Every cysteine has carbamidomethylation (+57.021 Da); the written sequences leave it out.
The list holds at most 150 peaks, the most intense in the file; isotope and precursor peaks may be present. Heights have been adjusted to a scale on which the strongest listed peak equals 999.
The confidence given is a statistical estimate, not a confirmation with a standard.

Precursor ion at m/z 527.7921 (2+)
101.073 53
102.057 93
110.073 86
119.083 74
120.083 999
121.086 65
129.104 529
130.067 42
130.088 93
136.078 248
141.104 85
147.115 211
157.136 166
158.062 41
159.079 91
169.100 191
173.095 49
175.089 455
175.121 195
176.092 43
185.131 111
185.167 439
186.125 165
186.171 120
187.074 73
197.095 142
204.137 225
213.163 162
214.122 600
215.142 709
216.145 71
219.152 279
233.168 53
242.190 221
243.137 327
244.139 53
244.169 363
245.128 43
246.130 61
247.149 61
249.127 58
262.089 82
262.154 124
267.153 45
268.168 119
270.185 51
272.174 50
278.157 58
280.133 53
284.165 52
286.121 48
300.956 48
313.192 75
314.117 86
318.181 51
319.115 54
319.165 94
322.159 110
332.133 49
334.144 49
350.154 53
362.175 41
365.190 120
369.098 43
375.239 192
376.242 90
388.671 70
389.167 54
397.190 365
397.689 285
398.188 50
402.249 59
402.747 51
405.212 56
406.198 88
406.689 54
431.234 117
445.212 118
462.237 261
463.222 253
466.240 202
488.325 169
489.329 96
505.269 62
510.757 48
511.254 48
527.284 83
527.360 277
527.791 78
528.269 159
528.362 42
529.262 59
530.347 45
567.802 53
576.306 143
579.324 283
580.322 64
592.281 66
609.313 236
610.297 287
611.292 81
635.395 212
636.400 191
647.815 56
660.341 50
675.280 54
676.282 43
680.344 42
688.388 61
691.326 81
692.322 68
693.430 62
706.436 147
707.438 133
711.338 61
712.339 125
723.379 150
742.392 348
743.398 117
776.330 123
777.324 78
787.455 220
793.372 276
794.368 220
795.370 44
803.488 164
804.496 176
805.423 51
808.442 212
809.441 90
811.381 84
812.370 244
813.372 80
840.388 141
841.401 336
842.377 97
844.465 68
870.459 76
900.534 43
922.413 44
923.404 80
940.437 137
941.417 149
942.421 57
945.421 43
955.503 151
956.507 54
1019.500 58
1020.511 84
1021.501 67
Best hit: VNVYLTSMK 0.99
Modified residues: none | Molecular formula: C47H79N11O14S | Theoretical neutral mass: 1053.5529 Da | Backbone bonds with an ion: 8 of 8 | From protein: RidA family protein (RAK27_12270, A0AAW9JVV9) | Position in protein: 75-83 | Organism: Carnobacterium maltaromaticum | Precursor neutral mass: 1053.570 Da | Stretches of unproven order: none
Ion assignments: y1-H2O at 129.10; y1-NH3 at 130.09; imm Y at 136.08; y1 at 147.12; a2 at 186.13; b2-NH3 at 197.10; b2 at 214.12; y2 at 278.16; b3 at 313.19; y3 at 365.19; y4 at 466.24; prec++ at 527.79; y5 at 579.32; y6 at 742.39; y6 M+1 at 743.40; y8 at 955.50; y8 M+1 at 956.51
Likely interfering peptide: M(ox)CRPNTPAFILSR, 3+, precursor 526.94. Ions: y1 at 175.12; y2 at 262.15; y3 at 375.24; y4 at 488.33; y5 at 635.40; b5 at 675.28; y6 at 706.44; b6 at 776.33; y7 at 803.49

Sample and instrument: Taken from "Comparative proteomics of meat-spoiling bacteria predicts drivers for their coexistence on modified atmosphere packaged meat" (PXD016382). Sample conditions: material: bacterial cells; medium: meat simulation medium; time: exponential growth phase. The peptides result from digestion with trypsin. Fragmentation was carried out by HCD, with Q Exactive HF-X as the instrument.